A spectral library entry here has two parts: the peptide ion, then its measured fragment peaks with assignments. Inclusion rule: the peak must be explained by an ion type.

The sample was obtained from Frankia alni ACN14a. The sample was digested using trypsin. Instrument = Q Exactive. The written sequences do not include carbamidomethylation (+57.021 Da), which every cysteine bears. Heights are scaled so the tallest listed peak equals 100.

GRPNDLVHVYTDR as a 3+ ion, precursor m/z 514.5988
110.072 91 imm. H
136.076 13 imm. Y
175.119 72 y1
189.087 8 TD-CO internal
197.103 10 b2-NH3
209.140 16 VH-CO internal
214.131 8 b2
217.082 29 TD internal
237.135 14 VH internal
391.194 8 y3
395.696 40 y6²⁺
445.235 32 b8²⁺
540.253 45 b5
554.258 68 y4
653.330 100 b6
724.411 26 a7
752.405 76 b7
790.384 35 y6
889.457 9 b8
Posterior probability: 0.99

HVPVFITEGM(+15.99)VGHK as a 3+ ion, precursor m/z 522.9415
110.072 29 imm. H
120.081 47 imm. F
129.102 6 y1-H2O
147.112 9 y1
169.133 28 VP-CO internal
197.128 32 VP internal
203.102 9 TE-CO internal
209.140 79 a2
231.098 11 TE internal
237.135 100 b2
266.161 6 y2-H2O
284.172 8 y2
341.193 15 y3
344.197 32 PVF internal
388.727 6 b7-H2O²⁺
397.731 6 b7²⁺
433.256 37 b4
437.707 10 y8²⁺
440.263 10 y4
457.279 8 PVFI internal
552.331 10 a5
580.324 88 b5
644.319 31 y6
693.406 13 b6
709.365 17 y7-CH4SO
773.361 21 y7
810.411 34 y8-CH4SO
874.410 45 y8
923.495 7 b8
987.494 8 y9
1070.566 7 y10-CH4SO
1134.552 7 y10
Posterior probability: 0.99

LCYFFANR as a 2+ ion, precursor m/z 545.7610
86.097 100 imm. L/I
112.087 4 imm. R-NH3
120.081 11 imm. F
133.043 8 imm. C(cam)
136.076 35 imm. Y
158.093 5 y1-NH3
175.119 29 y1
246.128 20 a2
272.137 6 y2-NH3
274.122 42 b2
283.145 7 YF-CO internal
289.160 5 y2
296.107 20 CY-CO internal
311.139 6 YF internal
324.101 8 CY internal
343.170 5 y3-NH3
360.199 13 y3
490.245 4 y4-NH3
507.268 32 y4
654.337 54 y5
817.400 91 y6
977.432 18 y7
Posterior probability: 0.99

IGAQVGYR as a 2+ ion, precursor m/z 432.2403
72.082 26 imm. V
84.045 4 imm. Q-NH3
86.097 100 imm. L/I
101.071 7 imm. Q
143.118 7 a2
171.113 23 b2
175.119 19 y1
200.103 8 AQ internal
242.150 4 b3
257.124 4 GAQ internal
395.204 16 y3
494.273 18 y4
605.303 4 y5-NH3
622.330 8 y5
693.367 6 y6
750.390 16 y7
Posterior probability: 0.99